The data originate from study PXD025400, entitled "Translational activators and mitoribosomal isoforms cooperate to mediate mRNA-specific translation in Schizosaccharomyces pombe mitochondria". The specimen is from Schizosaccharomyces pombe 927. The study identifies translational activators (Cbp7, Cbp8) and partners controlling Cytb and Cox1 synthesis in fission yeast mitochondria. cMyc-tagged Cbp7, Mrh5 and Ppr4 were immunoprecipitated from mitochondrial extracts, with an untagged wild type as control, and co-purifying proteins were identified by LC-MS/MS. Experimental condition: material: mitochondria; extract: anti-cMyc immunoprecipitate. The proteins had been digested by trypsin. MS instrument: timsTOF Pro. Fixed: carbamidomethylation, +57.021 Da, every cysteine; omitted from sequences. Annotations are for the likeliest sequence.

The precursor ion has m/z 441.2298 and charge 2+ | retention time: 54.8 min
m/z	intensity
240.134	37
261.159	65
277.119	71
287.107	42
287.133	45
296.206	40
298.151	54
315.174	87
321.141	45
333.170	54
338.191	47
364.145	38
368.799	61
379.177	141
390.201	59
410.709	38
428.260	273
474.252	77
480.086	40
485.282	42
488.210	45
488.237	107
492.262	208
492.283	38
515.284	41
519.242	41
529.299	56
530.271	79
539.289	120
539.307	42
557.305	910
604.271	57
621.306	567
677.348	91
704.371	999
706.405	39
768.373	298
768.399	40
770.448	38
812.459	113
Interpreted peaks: y3 379.177, y4 492.262, y5 621.306, y6 768.373, b2 261.159, b3 390.201, y4-CH4SO 428.260, y4-H2O 474.252, y5-CH4SO 557.305, y5-NH3 604.271, y6-CH4SO 704.371, b4-H2O 485.282
Hits:
  IFELGM[+15.9949]R (confident, 99%)
Modifications: oxidation on M6
Precursor mass error: -3.0 ppm
Cleavages seen: 4 of 6
Protein: mRNA 3'-end-processing protein rna14 (rna14, O14233)
Protein positions: 497-503
Order not fixed by the main ion series: G5-R7